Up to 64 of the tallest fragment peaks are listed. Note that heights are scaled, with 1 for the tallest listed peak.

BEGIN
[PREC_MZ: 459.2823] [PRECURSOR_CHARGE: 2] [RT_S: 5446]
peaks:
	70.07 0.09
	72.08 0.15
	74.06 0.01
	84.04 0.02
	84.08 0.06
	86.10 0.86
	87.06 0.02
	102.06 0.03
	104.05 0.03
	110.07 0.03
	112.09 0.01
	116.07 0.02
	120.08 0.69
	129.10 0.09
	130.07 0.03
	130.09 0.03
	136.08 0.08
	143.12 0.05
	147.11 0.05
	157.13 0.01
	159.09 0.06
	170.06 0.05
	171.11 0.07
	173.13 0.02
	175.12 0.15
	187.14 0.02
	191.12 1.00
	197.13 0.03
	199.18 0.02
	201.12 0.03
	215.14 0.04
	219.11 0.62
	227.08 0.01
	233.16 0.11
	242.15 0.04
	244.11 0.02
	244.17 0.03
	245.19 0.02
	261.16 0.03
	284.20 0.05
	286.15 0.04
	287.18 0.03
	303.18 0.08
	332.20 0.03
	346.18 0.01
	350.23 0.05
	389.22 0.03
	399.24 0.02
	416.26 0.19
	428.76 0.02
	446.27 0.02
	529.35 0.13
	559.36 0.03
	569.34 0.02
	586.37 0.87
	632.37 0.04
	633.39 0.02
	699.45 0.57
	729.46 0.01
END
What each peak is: 175.12 y1 +R; 303.18 y2 +Q; 416.26 y3 +L; 529.35 y4 +L; 586.37 y5 +G; 699.45 y6 +L; 350.23 y6++; 219.11 b2 +AF; 332.20 b3 +L; 389.22 b4 +G; 286.15 y2-NH3; 399.24 y3-NH3; 569.34 y5-NH3; 191.12 a2; 143.12 internal LG-CO; 171.11 internal LG; 233.16 internal FL-CO; 242.15 internal LQ; 261.16 internal FL; 284.20 internal LGL; 84.04 Imm-Q-NH3; 86.10 Imm-L/I; 112.09 Imm-R-NH3; 120.08 Imm-F
Rank 1: AFLGLLQR
How sure: 99%
Formula: C43H72N12O10; Precursor mass error: +0.7 ppm; Matched intensity: 82%; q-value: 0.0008; Precursor neutral mass: 916.550 Da; Residues the ladder does not order: A1-F2

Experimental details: Peptides were produced with trypsin as the protease.